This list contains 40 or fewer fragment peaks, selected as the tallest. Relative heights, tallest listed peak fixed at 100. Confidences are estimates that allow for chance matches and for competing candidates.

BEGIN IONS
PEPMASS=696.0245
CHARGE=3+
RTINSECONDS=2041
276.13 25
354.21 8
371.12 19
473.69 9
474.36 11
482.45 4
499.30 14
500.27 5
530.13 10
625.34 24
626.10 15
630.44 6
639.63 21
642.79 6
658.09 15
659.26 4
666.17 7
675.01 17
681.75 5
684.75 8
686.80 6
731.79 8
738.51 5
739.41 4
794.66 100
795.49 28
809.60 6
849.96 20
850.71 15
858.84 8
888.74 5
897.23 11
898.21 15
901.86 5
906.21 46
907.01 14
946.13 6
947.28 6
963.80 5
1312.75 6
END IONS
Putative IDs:
* C[Carbamidomethyl]PIQPQLGFVHALPHDTR [0.99]
Modifications: carbamidomethylation on C1
Theoretical neutral mass: 2085.0578 Da
Error: -2.9 ppm
Matched intensity: 61%
From protein: Uncharacterized protein (Tb11.01.2340, Q383M2)
Protein positions: 244-261
Precursor neutral mass: 2085.052 Da
Stretches of unproven order: P2-I3, P5-Q6, L7-V10, P14-D16, T17-R18
Explained peaks: 276.13 y2, 625.34 y5, 738.51 y6, 473.69 y8(2+), 681.75 y12(2+), 794.66 y14(2+), 530.13 y14(3+), 858.84 y15(2+), 963.80 y17(2+), 642.79 y17(3+), 371.12 b3, 499.30 b4, 639.63 b11(2+), 675.01 b12(2+), 906.21 b16(2+), 630.44 b11-18(2+), 897.23 b16-18(2+), 500.27 b4 13C

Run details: Source organism: Trypanosoma brucei brucei TREU927. Recorded for this sample: strain: TREU927; material: affinity-purified mitoribosomal small subunit assembly intermediate. Digestion protease: trypsin. Note that the instrument was LTQ Orbitrap Elite. Fragment tolerance: 0.5 m/z.